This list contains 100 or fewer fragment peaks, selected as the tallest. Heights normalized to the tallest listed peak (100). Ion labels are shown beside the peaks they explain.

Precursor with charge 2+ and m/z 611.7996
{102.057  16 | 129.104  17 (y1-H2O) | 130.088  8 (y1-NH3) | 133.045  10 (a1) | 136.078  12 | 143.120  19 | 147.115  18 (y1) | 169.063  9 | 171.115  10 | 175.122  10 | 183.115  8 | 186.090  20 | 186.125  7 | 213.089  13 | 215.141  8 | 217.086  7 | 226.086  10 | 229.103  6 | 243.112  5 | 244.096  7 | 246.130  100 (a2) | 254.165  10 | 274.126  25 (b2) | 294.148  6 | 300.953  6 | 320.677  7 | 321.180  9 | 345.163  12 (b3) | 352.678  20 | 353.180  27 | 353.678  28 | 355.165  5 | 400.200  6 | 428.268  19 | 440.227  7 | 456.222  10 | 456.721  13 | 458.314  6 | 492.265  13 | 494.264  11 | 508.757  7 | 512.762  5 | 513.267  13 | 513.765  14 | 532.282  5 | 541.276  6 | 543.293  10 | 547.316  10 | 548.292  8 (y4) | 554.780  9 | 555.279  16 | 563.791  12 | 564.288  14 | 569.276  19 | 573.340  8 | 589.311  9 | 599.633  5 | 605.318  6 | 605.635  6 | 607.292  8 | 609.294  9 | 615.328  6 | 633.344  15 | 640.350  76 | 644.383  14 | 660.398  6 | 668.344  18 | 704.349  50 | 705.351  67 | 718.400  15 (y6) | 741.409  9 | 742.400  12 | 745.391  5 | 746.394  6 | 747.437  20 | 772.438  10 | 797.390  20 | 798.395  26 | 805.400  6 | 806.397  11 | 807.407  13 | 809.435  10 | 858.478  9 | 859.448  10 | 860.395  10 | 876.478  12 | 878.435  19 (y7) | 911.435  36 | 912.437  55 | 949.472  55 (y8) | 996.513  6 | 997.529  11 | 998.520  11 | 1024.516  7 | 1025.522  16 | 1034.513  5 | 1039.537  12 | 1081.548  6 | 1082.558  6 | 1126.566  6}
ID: C[Carbamidomethyl]IAC[Carbamidomethyl]GLC[Carbamidomethyl]QIK
Estimated probability: 99%
Next best: none
Modifications: carbamidomethylation on C1, carbamidomethylation on C4 and carbamidomethylation on C7
Chemical formula: C49H87N15O15S3
Monoisotopic mass: 1221.5668 Da
Bonds covered: 5 of 9
Order not shown by the fragments: C1-I2, G5-L6, C7-I9

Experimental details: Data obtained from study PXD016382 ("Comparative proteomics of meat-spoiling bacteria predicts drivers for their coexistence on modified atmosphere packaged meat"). Recorded for this sample: material: bacterial cells; medium: meat simulation medium; time: exponential growth phase. Proteins were digested with trypsin. These are HCD spectra acquired on Q Exactive HF-X.